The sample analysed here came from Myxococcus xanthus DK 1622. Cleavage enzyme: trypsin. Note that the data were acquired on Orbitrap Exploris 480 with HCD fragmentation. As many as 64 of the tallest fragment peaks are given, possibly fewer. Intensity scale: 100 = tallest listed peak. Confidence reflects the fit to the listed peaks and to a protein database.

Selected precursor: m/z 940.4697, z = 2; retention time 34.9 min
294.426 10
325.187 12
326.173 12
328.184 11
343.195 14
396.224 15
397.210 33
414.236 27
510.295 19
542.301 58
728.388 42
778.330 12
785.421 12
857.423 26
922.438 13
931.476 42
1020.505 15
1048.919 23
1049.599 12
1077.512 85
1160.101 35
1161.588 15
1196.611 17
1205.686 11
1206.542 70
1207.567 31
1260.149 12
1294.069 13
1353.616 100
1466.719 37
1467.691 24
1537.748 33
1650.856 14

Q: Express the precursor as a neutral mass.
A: Taking the proton mass 1.00728 off the m/z and then multiplying by 2 gives 1878.925 Da.

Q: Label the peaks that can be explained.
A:
1353.616: y11+
1077.512: y9+
1206.542: y10+
542.301: y5+
931.476: precursor-H2O++
728.388: y6+
1466.719: y12+
397.210: b4-NH3+
1537.748: y13+
414.236: b4+
857.423: y7+
510.295: b5-NH3+
1020.505: y8+
396.224: b4-H2O+
343.195: b3+
1650.856: y14+
325.187: b3-H2O+
326.173: b3-NH3+
785.421: b7-H2O+

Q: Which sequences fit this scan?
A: {"QTLALFEGYEWPGNVR": "99%"}